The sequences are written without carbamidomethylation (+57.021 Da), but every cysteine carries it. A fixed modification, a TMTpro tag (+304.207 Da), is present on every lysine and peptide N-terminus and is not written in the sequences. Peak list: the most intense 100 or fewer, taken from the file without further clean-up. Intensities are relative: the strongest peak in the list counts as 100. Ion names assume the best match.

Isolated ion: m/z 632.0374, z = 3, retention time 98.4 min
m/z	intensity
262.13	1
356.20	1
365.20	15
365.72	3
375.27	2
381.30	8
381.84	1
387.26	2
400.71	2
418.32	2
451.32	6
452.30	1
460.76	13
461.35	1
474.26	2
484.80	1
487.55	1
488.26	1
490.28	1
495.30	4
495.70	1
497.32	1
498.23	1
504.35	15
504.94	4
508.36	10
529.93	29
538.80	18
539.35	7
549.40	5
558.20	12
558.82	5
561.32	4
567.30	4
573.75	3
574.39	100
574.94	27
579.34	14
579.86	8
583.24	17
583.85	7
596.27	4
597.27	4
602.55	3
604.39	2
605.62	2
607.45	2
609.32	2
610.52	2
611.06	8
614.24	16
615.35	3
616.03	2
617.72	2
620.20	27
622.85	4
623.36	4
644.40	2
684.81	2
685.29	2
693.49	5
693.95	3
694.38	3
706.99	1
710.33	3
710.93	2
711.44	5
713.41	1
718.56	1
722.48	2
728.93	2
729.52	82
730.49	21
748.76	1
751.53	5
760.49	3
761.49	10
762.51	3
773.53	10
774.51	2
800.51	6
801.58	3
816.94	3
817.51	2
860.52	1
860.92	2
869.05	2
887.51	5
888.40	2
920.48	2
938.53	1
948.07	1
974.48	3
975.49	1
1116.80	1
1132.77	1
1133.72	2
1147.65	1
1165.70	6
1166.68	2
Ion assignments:
mz,ion
375.27,y3+
474.26,y4+
729.52,y7+
365.20,y7++
800.51,y8+
400.71,y8++
887.51,y9+
974.48,y10+
561.32,y11++
773.53,b4+
460.76,b5++
504.35,b6++
1165.70,b8+
583.24,b8++
710.93,b11++
760.49,b12++
538.80,b7-H2O++
574.39,b8-H2O++
730.49,y7+ 13C
774.51,b4+ 13C
801.58,y8+ 13C
888.40,y9+ 13C
975.49,y10+ 13C
1166.68,b8+ 13C
Proposed peptide: LLLEFSSAPGTVLSR
Probability: 99%
Alternatives: none
Elemental formula: C80[13C]7H145N19[15N]2O25
Theoretical neutral mass: 1893.0896 Da
Precursor mass error: +0.4 ppm
Share of listed intensity explained: 50%
Precursor neutral mass: 1893.090 Da

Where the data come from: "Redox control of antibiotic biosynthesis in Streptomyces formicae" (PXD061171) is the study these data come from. The sample is from Streptomyces formicae. Sample conditions: material: whole-cell biomass; medium: SFM agar; time: 5 days growth. enzyme=trypsin. Mass spectrometer: Orbitrap Eclipse. Fragmentation method: CID. Expect fragment mass errors of up to 0.5 m/z.